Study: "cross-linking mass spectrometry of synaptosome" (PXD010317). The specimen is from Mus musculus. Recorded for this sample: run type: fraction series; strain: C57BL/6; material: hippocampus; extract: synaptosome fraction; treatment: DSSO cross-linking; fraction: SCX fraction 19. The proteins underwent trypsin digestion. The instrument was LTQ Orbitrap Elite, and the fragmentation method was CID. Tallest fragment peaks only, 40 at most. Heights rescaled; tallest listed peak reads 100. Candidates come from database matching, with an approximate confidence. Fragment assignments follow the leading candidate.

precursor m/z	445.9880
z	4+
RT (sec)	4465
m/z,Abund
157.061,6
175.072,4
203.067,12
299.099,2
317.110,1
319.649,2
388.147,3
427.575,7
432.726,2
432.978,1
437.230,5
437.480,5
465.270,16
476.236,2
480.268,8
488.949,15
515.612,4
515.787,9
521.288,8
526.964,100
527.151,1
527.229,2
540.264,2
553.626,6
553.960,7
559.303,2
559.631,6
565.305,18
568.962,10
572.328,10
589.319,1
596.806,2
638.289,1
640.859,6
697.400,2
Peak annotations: {"480.268": "y8++", "515.787": "y9++ +A", "572.328": "y10++ +L", "640.859": "y11++ +H", "427.575": "y11+++", "697.400": "y12++ +L", "465.270": "y12+++", "488.949": "y13+++ +A", "526.964": "y14+++ +N", "565.305": "y15+++ +D", "203.067": "b2 +SD", "317.110": "b3 +N", "388.147": "b4 +A", "638.289": "b6 +LH", "319.649": "b6++", "299.099": "b3-H2O", "175.072": "a2"}
Proposed peptide: SDNALHLASEREVIAR
Certainty: 0.99
Modifications: none
Formula: C74H125N25O26
Calculated mass: 1779.9228 Da
Precursor mass error: +0.1 ppm
Bonds covered: 8 of 15
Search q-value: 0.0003
Stretches of unproven order: S9-R16